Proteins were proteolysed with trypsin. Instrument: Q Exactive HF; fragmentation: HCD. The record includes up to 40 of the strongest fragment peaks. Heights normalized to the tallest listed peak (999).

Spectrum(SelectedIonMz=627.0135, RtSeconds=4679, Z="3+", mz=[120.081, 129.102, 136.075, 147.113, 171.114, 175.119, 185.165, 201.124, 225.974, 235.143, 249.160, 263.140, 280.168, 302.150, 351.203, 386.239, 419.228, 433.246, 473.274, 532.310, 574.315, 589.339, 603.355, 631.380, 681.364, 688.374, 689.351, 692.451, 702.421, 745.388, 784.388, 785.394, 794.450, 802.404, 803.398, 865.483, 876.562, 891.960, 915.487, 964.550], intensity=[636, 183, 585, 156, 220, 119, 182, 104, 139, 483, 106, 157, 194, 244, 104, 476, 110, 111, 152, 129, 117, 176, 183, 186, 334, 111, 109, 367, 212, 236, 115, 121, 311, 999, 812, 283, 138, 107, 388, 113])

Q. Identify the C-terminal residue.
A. K = lysine.

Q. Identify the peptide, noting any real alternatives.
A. YVAAYLLAVLGGNTSPAAK
Assignment confidence: confident

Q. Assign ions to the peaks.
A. [(129.102, "y1-H2O"), (136.075, "imm(Y)"), (147.113, "y1"), (171.114, "int. VA"), (201.124, "y2-NH3"), (235.143, "a2"), (263.140, "b2"), (386.239, "y4"), (419.228, "int. AAYL"), (473.274, "y5"), (574.315, "y6"), (681.364, "b6"), (688.374, "y7"), (745.388, "y8"), (784.388, "y9-H2O"), (785.394, "y9-NH3"), (794.450, "b7"), (802.404, "y9"), (865.483, "b8"), (915.487, "y10"), (964.550, "b9")]

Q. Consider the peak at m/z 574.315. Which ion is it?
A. You are looking at y6 at m/z 574.315, which corresponds to the last 6 residues (TSPAAK), charge 1+.

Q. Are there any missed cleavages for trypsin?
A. Missed cleavages: none.

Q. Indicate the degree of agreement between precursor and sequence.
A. Theory gives m/z 627.0156; the error is then -3.4 ppm.

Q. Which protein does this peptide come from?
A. Large ribosomal subunit protein P2 (SMAX5B_013601, A0A2U9BFX8), residues 3 to 21 (other genes whose proteins hold it: 1).